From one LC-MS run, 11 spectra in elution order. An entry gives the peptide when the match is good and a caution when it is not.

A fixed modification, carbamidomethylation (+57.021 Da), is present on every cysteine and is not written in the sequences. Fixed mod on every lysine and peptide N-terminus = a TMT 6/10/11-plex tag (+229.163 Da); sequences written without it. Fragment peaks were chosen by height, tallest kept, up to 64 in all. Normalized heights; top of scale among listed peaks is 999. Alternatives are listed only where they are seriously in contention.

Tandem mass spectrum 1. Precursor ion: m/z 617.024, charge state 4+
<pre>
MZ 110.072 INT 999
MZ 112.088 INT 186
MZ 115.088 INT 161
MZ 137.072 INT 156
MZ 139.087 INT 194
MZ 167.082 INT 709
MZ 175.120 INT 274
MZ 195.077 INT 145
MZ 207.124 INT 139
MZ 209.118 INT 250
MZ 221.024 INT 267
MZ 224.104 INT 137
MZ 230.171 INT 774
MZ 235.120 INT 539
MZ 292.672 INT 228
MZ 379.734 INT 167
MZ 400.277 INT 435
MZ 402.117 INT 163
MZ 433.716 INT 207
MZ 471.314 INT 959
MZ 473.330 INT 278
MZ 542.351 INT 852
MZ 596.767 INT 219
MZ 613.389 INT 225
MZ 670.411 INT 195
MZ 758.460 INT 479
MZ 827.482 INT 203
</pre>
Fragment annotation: y1 = 175.12, y7 2+ = 433.72, b2 = 400.28, b3 = 471.31, b4 = 542.35, b5 = 613.39, b6 = 670.41, y10-H3PO4 2+ = 596.77, imm H = 110.07, imm R-NH3 = 112.09, whole tag = 230.17
Candidate: VAAAAGSGPS(ph)PPCS(ph)PGHDRER
Chance of being right: 65%
Other contenders: VAAAAGS(ph)GPSPPCS(ph)PGHDRER 15%; VAAAAGS(ph)GPS(ph)PPCSPGHDRER 5%
Too few site-determining ions to place the modification firmly.
Protein match: Phosphatidylinositol 4-kinase type 2-alpha (Pi4k2a, Q2TBE6) | Measured neutral mass: 2464.067 Da

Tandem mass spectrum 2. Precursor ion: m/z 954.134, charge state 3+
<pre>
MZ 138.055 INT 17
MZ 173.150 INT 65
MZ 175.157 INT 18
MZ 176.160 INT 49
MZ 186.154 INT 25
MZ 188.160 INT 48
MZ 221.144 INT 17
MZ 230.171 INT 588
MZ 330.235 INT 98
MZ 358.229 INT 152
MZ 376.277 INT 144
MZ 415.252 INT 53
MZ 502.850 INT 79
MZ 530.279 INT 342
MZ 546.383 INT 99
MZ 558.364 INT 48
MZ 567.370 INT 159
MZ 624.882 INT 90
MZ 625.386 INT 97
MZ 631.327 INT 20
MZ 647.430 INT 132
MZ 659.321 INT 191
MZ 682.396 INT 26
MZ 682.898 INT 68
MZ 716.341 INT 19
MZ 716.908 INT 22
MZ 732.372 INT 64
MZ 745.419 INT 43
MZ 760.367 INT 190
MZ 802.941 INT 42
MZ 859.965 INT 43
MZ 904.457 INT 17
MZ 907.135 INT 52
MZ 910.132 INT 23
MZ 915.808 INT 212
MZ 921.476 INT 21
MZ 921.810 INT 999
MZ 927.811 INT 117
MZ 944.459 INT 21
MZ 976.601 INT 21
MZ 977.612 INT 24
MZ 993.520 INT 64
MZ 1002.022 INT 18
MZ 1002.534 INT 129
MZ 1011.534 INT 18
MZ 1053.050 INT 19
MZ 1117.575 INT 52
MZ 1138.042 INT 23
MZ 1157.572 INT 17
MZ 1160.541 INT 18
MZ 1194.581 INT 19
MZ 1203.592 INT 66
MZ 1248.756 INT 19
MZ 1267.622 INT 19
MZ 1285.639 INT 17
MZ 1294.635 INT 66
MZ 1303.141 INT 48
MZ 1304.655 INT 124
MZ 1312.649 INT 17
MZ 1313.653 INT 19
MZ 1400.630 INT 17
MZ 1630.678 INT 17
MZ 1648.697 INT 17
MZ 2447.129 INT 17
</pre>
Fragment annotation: y1 = 376.28, y3 = 546.38, y4 = 647.43, y5 2+ = 502.85, y6 2+ = 567.37, y7 = 1248.76, y7 2+ = 624.88, y8 2+ = 682.40, b1 = 358.23, b2 = 415.25, b3 = 530.28, b4 = 659.32, b5 = 760.37, b7 = 944.46, y6-H2O 2+ = 558.36, y9-H3PO4 2+ = 716.91, y10-H3PO4 2+ = 745.42, y15-H3PO4 2+ = 1002.02, a1 = 330.24, a4 = 631.33, a5 = 732.37, prec-H3PO4 3+ = 921.48, whole tag = 230.17, y7 2+ iso1 = 625.39
Candidate: QGDETPSTNNGS(ph)DDEKTGLK
Chance of being right: 95%
Formula: C106[13C]12H194N28[15N]3O48P | Bond coverage: 13 of 19 | Protein match: Rab GTPase-activating protein 1 (Rabgap1, A2AWA9) | Measured neutral mass: 2859.380 Da | Stretches of unproven order: P6-S7, T8-S12, G18-L19

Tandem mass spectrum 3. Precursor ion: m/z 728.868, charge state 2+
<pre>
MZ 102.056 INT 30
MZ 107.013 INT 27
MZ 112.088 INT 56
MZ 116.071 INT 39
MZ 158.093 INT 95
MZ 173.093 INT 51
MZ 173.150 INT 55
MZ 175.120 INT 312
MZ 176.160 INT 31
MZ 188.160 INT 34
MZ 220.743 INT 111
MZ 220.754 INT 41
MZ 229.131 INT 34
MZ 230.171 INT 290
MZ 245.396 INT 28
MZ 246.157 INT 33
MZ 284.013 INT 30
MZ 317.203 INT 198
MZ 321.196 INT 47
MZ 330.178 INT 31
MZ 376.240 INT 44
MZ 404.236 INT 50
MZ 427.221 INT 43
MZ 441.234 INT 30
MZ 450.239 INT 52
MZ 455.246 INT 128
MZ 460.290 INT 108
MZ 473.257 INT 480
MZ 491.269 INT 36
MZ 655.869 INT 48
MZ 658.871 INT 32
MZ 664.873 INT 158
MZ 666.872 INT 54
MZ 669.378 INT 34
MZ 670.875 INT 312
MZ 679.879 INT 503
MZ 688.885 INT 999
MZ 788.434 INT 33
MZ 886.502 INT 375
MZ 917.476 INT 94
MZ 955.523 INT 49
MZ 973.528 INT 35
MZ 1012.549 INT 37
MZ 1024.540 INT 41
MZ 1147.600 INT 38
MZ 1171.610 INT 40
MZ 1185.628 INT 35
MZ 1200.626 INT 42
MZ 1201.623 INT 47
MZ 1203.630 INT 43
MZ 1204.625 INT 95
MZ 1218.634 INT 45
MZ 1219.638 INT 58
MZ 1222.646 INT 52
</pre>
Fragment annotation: y1 = 175.12, y2 = 246.16, y4 = 460.29, y8 = 886.50, b1 = 317.20, b2 = 404.24, y1-NH3 = 158.09, y2-NH3 = 229.13, y3-NH3 = 330.18, y9-H3PO4 = 955.52, b3-H3PO4 = 473.26, b5-H3PO4 = 669.38, b8-H3PO4 = 1012.55, a2 = 376.24, prec-H3PO4 2+ = 679.88, internal TA = 173.09, internal PVTE = 427.22, imm E = 102.06, imm R-NH3 = 112.09, whole tag = 230.17
Candidate: SSS(ph)PVTELTAR
Chance of being right: 98%
Formula: C55[13C]4H103N15[15N]O24P | Bond coverage: 6 of 10 | Protein match: Serine/arginine repetitive matrix protein 2 (Srrm2, Q8BTI8) | Measured neutral mass: 1455.721 Da | Stretches of unproven order: P4-E7, L8-T9

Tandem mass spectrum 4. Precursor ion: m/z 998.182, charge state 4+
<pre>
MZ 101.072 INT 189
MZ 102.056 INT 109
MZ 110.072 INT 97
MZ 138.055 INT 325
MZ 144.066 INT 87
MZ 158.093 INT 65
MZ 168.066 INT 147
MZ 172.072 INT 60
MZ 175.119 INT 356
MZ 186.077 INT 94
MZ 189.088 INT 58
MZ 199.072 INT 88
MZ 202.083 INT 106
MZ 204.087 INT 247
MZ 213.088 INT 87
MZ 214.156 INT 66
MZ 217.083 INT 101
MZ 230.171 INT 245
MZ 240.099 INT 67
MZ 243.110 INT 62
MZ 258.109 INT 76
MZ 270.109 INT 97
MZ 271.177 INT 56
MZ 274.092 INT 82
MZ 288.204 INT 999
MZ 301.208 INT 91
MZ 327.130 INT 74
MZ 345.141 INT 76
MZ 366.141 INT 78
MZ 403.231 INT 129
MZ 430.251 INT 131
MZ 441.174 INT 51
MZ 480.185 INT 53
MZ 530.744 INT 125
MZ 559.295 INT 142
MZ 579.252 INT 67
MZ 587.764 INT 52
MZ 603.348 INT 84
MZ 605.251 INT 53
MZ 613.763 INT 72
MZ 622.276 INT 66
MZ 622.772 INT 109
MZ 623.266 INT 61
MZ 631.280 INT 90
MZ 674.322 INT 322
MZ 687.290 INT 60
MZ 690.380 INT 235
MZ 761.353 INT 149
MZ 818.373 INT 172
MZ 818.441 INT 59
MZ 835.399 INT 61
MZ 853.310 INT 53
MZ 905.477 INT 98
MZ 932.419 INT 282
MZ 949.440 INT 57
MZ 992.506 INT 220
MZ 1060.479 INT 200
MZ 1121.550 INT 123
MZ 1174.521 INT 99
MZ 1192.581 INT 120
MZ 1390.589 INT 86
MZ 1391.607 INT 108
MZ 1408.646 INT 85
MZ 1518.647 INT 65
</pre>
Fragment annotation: y1 = 175.12, y2 = 288.20, y3 = 403.23, y5 = 603.35, y6 = 690.38, y7 = 818.44, y8 = 905.48, y9 = 992.51, y10 = 1121.55, y11 = 1192.58, b1 = 301.21, b2 = 430.25, b3 = 559.30, b4 = 674.32, b5 = 761.35, b6 = 818.37, b7 = 932.42, b8 = 1060.48, b9 = 1174.52, b11 = 1390.59, b12 = 1518.65, y1-NH3 = 158.09, y2-NH3 = 271.18, internal GN = 172.07, internal SE-CO = 189.09, internal SE-H2O = 199.07, internal NS = 202.08, internal PD = 213.09, internal SE = 217.08, internal EQ-H2O = 240.10, internal NQ = 243.11, internal EQ = 258.11, internal PDG = 270.11, internal PDGG = 327.13, internal SEQ = 345.14, internal PDGGGG = 441.17, imm Q = 101.07, imm E = 102.06, whole tag = 230.17
Candidate: AEEDSGNQNSEQIPDGGGGGGGGS(ph)DSEAESSQSSLDLR
Chance of being right: 75%
Other contenders: AEEDSGNQNSEQIPDGGGGGGGGSDS(ph)EAESSQSSLDLR 15%
Too few site-determining ions to place the modification firmly.
Protein match: E3 ubiquitin-protein ligase HECW1 (Hecw1, Q8K4P8) | Measured neutral mass: 3988.699 Da

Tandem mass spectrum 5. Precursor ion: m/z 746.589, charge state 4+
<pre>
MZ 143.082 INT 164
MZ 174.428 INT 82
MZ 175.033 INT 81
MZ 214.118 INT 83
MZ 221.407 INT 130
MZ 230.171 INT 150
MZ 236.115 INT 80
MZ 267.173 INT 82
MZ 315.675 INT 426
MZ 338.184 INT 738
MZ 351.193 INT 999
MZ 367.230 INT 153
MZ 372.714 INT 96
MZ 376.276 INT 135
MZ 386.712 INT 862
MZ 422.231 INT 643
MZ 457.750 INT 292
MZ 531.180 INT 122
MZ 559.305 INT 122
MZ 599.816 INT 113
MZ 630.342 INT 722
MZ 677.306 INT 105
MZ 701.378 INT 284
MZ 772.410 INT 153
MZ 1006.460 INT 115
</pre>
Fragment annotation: y2 = 338.18, y5 = 677.31, y8 = 1006.46, b5 = 559.31, b6 = 630.34, b7 = 701.38, b8 = 772.41, internal AAA = 214.12, whole tag = 230.17
Candidate: GGGSAAAAAAAAASGGGVS(ph)PDNSIEHSDYR
Chance of being right: 40%
Other contenders: GGGSAAAAAAAAAS(ph)GGGVSPDNSIEHSDYR 15%; anything else 45%
Too few site-determining ions to place the modification firmly.
Measured neutral mass: 2982.327 Da

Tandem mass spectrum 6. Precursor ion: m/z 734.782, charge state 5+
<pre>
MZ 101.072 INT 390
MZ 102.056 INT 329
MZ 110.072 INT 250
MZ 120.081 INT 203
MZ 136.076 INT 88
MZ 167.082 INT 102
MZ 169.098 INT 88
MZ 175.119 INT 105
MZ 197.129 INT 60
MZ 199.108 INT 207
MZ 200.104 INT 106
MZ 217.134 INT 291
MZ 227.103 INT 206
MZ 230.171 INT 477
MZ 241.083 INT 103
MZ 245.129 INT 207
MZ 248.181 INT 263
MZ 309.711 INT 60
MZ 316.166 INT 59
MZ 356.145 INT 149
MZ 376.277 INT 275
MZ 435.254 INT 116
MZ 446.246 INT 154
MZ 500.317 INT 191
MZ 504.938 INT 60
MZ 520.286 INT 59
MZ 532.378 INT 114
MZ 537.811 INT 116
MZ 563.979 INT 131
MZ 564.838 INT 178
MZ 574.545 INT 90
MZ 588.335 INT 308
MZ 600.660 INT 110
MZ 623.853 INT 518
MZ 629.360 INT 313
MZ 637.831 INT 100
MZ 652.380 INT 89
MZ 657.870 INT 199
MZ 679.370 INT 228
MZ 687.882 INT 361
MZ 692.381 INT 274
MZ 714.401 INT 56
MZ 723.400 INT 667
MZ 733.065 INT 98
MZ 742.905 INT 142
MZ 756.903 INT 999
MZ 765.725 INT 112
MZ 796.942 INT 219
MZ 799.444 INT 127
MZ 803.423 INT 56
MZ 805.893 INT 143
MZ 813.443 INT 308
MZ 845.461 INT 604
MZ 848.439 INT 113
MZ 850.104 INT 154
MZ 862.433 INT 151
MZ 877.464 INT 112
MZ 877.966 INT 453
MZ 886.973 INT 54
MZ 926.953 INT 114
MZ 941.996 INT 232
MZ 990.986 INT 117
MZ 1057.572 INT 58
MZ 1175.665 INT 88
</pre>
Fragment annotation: y1 = 376.28, y2 = 532.38, y8 2+ = 537.81, y9 = 1175.67, y9 2+ = 588.34, y10 2+ = 623.85, y11 2+ = 687.88, y12 2+ = 723.40, y13 2+ = 796.94, y14 2+ = 845.46, y14 3+ = 563.98, b2 = 446.25, b5 2+ = 500.32, b6 2+ = 564.84, b7 2+ = 629.36, b8 2+ = 657.87, b10 2+ = 805.89, b11 2+ = 862.43, b12 2+ = 926.95, b13 2+ = 990.99, y11-NH3 2+ = 679.37, y12-H2O 2+ = 714.40, b9-H3PO4 2+ = 692.38, b10-H3PO4 2+ = 756.90, b11-H3PO4 2+ = 813.44, b12-H3PO4 2+ = 877.97, b13-H3PO4 2+ = 942.00, internal PV = 197.13, internal EP-CO = 199.11, internal AQ = 200.10, internal PF-CO = 217.13, internal EP = 227.10, internal PF = 245.13, internal PFA = 316.17, imm Q = 101.07, imm E = 102.06, imm F = 120.08, whole tag = 230.17
Candidate: SEPVKEEGS(ph)ELEQPFAQATSSVGPDRK
Chance of being right: 99%
Formula: C147[13C]12H257N37[15N]3O56P | Bond coverage: 17 of 26 | Measured neutral mass: 3668.874 Da | Stretches of unproven order: S1-E2, P3-K5, S9-E10, S20-D25

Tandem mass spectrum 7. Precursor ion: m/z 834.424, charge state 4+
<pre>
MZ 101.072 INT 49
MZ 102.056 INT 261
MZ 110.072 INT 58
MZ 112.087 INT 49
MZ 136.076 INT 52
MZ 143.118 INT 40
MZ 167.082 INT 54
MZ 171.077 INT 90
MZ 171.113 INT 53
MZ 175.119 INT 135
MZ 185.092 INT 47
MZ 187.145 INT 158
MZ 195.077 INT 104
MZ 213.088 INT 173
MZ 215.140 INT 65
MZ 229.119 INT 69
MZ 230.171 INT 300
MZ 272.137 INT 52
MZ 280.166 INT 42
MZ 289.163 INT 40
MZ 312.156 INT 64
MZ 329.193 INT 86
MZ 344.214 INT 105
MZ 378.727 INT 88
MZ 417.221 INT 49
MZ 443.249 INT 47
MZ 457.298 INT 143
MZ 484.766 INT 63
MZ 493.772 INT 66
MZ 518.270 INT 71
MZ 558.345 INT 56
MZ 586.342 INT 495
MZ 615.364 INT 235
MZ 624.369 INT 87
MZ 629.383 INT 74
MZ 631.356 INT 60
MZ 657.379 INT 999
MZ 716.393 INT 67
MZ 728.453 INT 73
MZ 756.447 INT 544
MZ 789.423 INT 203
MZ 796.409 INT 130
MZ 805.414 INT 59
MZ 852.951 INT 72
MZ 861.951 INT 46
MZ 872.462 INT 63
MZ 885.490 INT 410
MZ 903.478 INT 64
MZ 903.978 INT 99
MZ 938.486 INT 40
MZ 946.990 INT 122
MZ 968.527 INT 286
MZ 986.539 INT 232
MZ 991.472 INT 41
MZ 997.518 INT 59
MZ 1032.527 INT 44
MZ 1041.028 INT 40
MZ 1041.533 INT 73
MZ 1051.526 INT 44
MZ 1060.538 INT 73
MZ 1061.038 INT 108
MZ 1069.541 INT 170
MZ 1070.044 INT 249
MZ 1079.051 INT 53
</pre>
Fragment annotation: y1 = 175.12, y2 = 289.16, y3 = 417.22, y4 = 518.27, y5 = 631.36, y7 = 789.42, y9 2+ = 624.37, b1 = 344.21, b2 = 457.30, b3 = 586.34, b4 = 657.38, b5 = 756.45, b6 = 885.49, b7 = 986.54, y2-NH3 = 272.14, y8-H2O = 872.46, y9-H2O 2+ = 615.36, y11-H3PO4 2+ = 716.39, y12-H3PO4 2+ = 796.41, y13-H3PO4 2+ = 852.95, y14-H3PO4 2+ = 903.48, y15-H3PO4 2+ = 946.99, y16-H3PO4 2+ = 997.52, y17-H3PO4 2+ = 1041.03, y18-H3PO4 2+ = 1069.54, b7-H2O = 968.53, a3 = 558.35, a4 = 629.38, a5 = 728.45, internal AV-CO = 143.12, internal AV = 171.11, internal TL-CO = 187.15, internal TL = 215.14, internal VE = 229.12, internal VETL = 443.25, imm Q = 101.07, imm E = 102.06, imm R-NH3 = 112.09, whole tag = 230.17, y14-H3PO4 2+ iso1 = 903.98, y17-H3PO4 2+ iso1 = 1041.53, y18-H3PO4 2+ iso1 = 1070.04
Candidate: NLEAVETLGSTSTICS(ph)DKTGTLTQNR
Chance of being right: 40%
Other contenders: NLEAVETLGSTST(ph)ICSDKTGTLTQNR 30%; NLEAVETLGSTSTICSDKT(ph)GTLTQNR 20%; NLEAVETLGSTS(ph)TICSDKTGTLTQNR 5%
Too few site-determining ions to place the modification firmly.
Measured neutral mass: 3333.667 Da

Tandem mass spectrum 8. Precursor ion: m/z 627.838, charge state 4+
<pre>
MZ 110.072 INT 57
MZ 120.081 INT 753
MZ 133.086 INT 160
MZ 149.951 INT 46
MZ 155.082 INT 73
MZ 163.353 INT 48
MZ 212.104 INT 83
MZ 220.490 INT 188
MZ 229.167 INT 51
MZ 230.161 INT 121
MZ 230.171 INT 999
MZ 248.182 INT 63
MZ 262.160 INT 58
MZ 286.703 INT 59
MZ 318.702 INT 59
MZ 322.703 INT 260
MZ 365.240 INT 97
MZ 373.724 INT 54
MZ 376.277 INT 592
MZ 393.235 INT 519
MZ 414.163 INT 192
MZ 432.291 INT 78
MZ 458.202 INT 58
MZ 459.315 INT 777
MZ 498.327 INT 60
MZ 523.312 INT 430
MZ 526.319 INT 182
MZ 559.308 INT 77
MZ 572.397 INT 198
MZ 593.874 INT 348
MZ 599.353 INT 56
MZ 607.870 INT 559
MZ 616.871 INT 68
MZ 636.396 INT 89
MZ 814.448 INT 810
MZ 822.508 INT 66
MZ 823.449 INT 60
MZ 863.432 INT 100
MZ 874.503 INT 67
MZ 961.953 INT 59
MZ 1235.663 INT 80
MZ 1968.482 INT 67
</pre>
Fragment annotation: y1 = 376.28, y2 = 523.31, y2 2+ = 262.16, y3 = 636.40, y3 2+ = 318.70, b1 = 393.24, b12 2+ = 863.43, y2-CH4SO = 459.32, y2-CH4SO 2+ = 230.16, y3-CH4SO = 572.40, y3-CH4SO 2+ = 286.70, b3-H3PO4 = 559.31, b7-H3PO4 2+ = 607.87, b12-H3PO4 2+ = 814.45, a1 = 365.24, internal PG = 155.08, internal PGG = 212.10, internal PGGSD = 414.16, imm F = 120.08, whole tag = 230.17
Candidate: YPS(ph)LGQKPGGSDFLM(ox)K
Chance of being right: 80%
Other contenders: YPSLGQKPGGS(ph)DFLM(ox)K 10%
Too few site-determining ions to place the modification firmly.
Protein match: Alpha-endosulfine (Ensa, P60840) | Measured neutral mass: 2507.323 Da

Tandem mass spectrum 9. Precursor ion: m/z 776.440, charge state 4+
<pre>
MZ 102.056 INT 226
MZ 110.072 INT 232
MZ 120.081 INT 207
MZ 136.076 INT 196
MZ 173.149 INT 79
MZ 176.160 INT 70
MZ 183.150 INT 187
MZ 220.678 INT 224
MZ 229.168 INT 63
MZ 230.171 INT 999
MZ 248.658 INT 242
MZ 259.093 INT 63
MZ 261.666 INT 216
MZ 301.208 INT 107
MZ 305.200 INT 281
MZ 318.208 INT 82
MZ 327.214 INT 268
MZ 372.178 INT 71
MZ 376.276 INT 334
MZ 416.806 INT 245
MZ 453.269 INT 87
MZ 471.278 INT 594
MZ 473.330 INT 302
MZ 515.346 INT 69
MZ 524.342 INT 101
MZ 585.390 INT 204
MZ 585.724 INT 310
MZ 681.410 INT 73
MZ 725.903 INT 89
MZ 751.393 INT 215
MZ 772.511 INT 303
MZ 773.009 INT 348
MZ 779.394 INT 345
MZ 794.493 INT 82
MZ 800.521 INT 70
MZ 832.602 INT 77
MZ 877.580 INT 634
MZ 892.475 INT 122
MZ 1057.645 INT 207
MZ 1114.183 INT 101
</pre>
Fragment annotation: y1 = 376.28, y3 = 832.60, y3 2+ = 416.81, y6 3+ = 473.33, b1 = 301.21, b5 = 779.39, b6 = 892.48, y8-H3PO4 2+ = 772.51, y10-H3PO4 2+ = 877.58, b3-H3PO4 = 471.28, b5-H3PO4 = 681.41, b6-H3PO4 = 794.49, a5 = 751.39, internal IEE = 372.18, internal PLIE = 453.27, imm E = 102.06, whole tag = 230.17, y8-H3PO4 2+ iso1 = 773.01
Candidate: ATS(ph)PLIEETPIGS(ph)IKDKVK
Chance of being right: 85%
Other contenders: AT(ph)SPLIEETPIGS(ph)IKDKVK 10%
Too few site-determining ions to place the modification firmly.
Formula: C122[13C]16H238N26[15N]4O44P2 | Bond coverage: 6 of 18 | Protein match: Ankyrin-2 (Ank2, Q8C8R3) | Measured neutral mass: 3101.731 Da | Stretches of unproven order: T2-L5, E7-S13, I14-D16, K17-V18

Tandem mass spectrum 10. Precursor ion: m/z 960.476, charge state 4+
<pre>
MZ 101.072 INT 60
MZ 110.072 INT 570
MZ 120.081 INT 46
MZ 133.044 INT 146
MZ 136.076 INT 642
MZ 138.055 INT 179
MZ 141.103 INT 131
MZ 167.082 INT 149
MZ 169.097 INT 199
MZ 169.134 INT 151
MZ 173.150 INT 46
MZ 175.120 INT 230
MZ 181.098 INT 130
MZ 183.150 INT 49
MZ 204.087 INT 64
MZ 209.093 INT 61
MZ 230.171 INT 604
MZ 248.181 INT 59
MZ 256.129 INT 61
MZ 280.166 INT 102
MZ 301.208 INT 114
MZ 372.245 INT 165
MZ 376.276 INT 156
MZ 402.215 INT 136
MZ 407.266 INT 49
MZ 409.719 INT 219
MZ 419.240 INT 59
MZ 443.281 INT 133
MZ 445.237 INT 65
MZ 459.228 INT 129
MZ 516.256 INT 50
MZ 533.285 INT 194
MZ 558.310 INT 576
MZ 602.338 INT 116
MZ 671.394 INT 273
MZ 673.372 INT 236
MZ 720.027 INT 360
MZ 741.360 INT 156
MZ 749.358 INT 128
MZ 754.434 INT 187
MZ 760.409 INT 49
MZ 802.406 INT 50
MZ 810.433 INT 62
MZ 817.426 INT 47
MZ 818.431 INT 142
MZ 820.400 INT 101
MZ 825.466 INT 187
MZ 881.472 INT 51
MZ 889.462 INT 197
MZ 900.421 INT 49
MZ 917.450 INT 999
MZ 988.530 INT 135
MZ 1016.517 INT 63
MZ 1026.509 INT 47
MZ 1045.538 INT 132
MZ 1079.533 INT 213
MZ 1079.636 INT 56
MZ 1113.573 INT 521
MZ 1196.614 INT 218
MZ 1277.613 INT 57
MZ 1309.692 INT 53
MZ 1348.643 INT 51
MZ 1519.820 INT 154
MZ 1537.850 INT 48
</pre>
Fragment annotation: y1 = 175.12, y3 = 419.24, y4 = 533.29, y6 = 749.36, y7 = 820.40, y8 = 917.45, y8 2+ = 459.23, y9 = 1016.52, y10 = 1113.57, b1 = 301.21, b2 = 372.25, b3 = 443.28, b4 = 558.31, b5 = 671.39, b6 = 818.43, b7 = 889.46, b16 3+ = 741.36, y3-NH3 = 402.22, y4-NH3 = 516.26, y8-NH3 = 900.42, y11-H3PO4 = 1196.61, y12-H3PO4 = 1309.69, y14-H3PO4 = 1519.82, b6-CH4SO = 754.43, b7-CH4SO = 825.47, b8-CH4SO = 988.53, b10-CH4SO = 1277.61, b11-CH4SO = 1348.64, internal PA-CO = 141.10, internal PA = 169.10, internal PAS = 256.13, internal KED = 602.34, internal AKED = 673.37, imm H = 110.07, imm F = 120.08, imm C(cam) = 133.04, imm Y = 136.08, whole tag = 230.17
Candidate: AAADLM(ox)AYCEAHAKEDPLLT(ph)PVPASENPFR
Chance of being right: 99%
Formula: C160[13C]8H263N40[15N]2O54PS2 | Bond coverage: 16 of 29 | Protein match: Guanine nucleotide-binding protein G(I)/G(S)/G(O) subunit gamma-2 (Gng2, P63213) | Measured neutral mass: 3837.875 Da | Stretches of unproven order: Y8-D16, P17-T20, S25-E26, P28-F29

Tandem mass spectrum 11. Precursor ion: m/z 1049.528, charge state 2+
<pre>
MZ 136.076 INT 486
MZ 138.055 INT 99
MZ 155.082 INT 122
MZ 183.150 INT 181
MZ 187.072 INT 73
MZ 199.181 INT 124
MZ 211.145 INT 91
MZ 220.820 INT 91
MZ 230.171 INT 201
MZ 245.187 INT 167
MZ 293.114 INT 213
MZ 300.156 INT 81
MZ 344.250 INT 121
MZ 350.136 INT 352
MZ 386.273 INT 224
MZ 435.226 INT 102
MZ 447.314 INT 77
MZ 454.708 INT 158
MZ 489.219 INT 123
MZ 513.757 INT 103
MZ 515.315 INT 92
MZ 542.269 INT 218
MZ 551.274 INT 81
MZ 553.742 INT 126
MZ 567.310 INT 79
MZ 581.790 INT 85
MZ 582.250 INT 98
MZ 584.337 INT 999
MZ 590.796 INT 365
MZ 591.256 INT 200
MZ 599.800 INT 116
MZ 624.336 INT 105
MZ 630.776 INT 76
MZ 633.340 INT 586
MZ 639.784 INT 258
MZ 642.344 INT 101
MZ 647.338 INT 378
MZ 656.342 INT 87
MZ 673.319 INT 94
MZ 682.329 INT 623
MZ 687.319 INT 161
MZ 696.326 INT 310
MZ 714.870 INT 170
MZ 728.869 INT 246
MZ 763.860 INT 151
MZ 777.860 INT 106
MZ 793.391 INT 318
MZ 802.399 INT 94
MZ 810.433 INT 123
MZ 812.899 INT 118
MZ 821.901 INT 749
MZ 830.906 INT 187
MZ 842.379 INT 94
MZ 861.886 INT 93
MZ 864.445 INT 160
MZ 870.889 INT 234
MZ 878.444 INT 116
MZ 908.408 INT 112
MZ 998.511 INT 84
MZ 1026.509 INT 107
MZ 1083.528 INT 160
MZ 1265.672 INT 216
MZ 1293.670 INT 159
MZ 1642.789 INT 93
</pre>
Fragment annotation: y2 = 245.19, b1 = 386.27, b2 = 515.32, b5 = 908.41, b8 2+ = 591.26, b9 2+ = 639.78, b10 2+ = 696.33, b11 2+ = 777.86, b12 2+ = 842.38, b13 2+ = 870.89, b3-H3PO4 = 584.34, b5-H3PO4 = 810.43, b7-H3PO4 = 1026.51, b8-H3PO4 = 1083.53, b8-H3PO4 2+ = 542.27, b8-H2O 2+ = 582.25, b9-H3PO4 2+ = 590.80, b9-H2O 2+ = 630.78, b10-H3PO4 = 1293.67, b10-H3PO4 2+ = 647.34, b10-H2O 2+ = 687.32, b11-H3PO4 2+ = 728.87, b12-H3PO4 2+ = 793.39, b13-H3PO4 = 1642.79, b13-H3PO4 2+ = 821.90, b13-H2O 2+ = 861.89, b14-H3PO4 2+ = 878.44, internal GP = 155.08, internal PI-CO = 183.15, internal EG = 187.07, internal PI = 211.15, internal YE = 293.11, internal EGL = 300.16, internal YEG = 350.14, imm Y = 136.08, whole tag = 230.17
Candidate: RES(ph)PESEGPIYEGLIL
Chance of being right: 99%
Formula: C87[13C]4H146N20[15N]O33P | Bond coverage: 10 of 15 | Protein match: Vacuolar protein sorting-associated protein 35 (Vps35, Q9EQH3) | Measured neutral mass: 2097.041 Da | Stretches of unproven order: S3-E5, S6-G8

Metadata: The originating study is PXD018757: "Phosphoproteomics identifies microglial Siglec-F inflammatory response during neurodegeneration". Source species: Mus musculus. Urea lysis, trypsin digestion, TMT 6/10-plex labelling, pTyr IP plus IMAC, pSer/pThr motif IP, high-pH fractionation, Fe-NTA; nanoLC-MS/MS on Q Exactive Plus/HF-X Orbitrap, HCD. Sample conditions: method: TMT labelled, phosphopeptide enrichment, LC-MS/MS. For digestion, trypsin was used. Ions fragmented via HCD.